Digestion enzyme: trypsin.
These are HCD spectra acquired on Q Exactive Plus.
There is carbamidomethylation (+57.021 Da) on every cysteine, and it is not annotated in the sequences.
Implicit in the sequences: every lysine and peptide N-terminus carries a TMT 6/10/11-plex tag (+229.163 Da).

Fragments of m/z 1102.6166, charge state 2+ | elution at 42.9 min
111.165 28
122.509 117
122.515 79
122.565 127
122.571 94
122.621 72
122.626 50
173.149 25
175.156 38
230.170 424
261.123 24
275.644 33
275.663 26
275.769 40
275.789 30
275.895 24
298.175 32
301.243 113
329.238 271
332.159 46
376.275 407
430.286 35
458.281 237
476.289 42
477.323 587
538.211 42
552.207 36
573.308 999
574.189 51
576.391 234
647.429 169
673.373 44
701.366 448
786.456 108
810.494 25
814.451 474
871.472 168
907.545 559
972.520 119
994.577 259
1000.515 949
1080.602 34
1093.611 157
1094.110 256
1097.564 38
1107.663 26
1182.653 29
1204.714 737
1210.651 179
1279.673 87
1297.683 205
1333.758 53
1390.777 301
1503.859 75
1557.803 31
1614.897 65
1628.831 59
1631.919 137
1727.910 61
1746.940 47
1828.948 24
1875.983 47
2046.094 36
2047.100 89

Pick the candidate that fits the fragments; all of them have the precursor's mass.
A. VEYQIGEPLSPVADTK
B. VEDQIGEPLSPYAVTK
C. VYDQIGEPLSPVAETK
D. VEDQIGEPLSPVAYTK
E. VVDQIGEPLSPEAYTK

Best fit: B

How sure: 0.99
Labelled peaks: 230.170 intact tag, 261.123 int PY, 298.175 int PLS, 301.243 a1, 329.238 b1, 332.159 int PYA, 376.275 y1, 430.286 a2, 458.281 b2, 477.323 y2, 573.308 b3, 576.391 y3, 647.429 y4, 673.373 a4, 701.366 b4, 786.456 a5, 810.494 y5, 814.451 b5, 871.472 b6, 907.545 y6, 972.520 a7, 994.577 y7, 1000.515 b7, 1093.611 parent-H2O 2+, 1094.110 parent-NH3 2+, 1097.564 b8, 1107.663 y8, 1182.653 a9, 1204.714 y9, 1210.651 b9, 1279.673 b10-H2O, 1297.683 b10, 1333.758 y10, 1390.777 y11, 1503.859 y12, 1557.803 b12, 1614.897 y13-NH3, 1628.831 b13, 1631.919 y13, 1727.910 b14, 1746.940 y14, 1828.948 b15, 1875.983 y15